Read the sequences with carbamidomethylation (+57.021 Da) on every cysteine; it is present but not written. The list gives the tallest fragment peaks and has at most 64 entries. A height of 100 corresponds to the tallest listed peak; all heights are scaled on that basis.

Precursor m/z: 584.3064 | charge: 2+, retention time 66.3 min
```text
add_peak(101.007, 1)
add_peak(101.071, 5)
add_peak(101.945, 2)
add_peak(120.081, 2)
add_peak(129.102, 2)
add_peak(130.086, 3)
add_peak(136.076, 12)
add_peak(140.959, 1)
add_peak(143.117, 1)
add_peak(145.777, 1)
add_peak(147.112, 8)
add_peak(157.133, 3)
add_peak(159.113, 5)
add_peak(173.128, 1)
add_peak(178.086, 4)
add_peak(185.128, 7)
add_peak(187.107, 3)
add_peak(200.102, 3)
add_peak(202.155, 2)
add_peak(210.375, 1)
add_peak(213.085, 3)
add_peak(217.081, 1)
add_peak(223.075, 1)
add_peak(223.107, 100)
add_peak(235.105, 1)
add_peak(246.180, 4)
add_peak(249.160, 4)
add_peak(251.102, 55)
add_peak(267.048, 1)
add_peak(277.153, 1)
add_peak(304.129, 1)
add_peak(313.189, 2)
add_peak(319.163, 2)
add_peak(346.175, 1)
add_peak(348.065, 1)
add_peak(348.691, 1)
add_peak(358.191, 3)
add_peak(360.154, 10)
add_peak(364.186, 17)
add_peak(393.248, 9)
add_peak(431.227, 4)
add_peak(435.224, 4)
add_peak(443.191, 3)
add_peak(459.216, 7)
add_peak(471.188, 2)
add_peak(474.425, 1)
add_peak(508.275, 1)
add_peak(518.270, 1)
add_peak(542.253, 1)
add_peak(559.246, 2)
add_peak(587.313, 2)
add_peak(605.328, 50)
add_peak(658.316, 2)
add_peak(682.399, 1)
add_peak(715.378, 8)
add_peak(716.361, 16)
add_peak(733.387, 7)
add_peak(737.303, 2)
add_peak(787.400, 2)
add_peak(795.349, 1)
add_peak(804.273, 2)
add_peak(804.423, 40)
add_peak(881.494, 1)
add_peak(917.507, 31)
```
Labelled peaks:
- 147.112: y1
- 246.180: y2
- 393.248: y3
- 508.275: y4
- 605.328: y5
- 733.387: y6
- 804.423: y7
- 917.507: y8
- 251.102: b2
- 364.186: b3
- 435.224: b4
- 129.102: y1-H2O
- 130.086: y1-NH3
- 587.313: y5-H2O
- 715.378: y6-H2O
- 716.361: y6-NH3
- 358.191: y6-H2O 2+
- 787.400: y7-NH3
- 346.175: b3-H2O
- 223.107: a2
- 157.133: int(LA-CO)
- 185.128: int(LA)
- 200.102: int(AQ)
- 213.085: int(PD)
- 249.160: int(YL-CO)
- 277.153: int(YL)
- 360.154: int(PDF)
- 101.071: Imm-Q
- 120.081: Imm-F
- 136.076: Imm-Y
Best match: SYLAQPDFVK (confident, 99%)
Modified residues: none
Elemental formula: C55H82N12O16
Precursor error: +0.9 ppm
Matched intensity: 86%
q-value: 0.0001
Source protein: STI1 domain-containing protein (AXG93_2953s1090, A0A176WLB3)
Residues: 293-302
Organism: Marchantia polymorpha
Measured neutral mass: 1166.598 Da
Residues whose order the peaks leave open: S1-Y2

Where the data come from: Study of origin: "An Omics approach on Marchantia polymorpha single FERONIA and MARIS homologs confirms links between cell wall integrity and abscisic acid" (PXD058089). Source species: Marchantia polymorpha. Conditions of this sample: run type: fraction series; material: thallus with rhizoids; pooled conditions: Tak-1, Tak-2, Mpfer-1, Mpmri-1; extract: strong cation exchange fractionation; fraction: SCX fraction 5. The protease used was trypsin. MS2 spectra: HCD, acquired on Q Exactive Plus.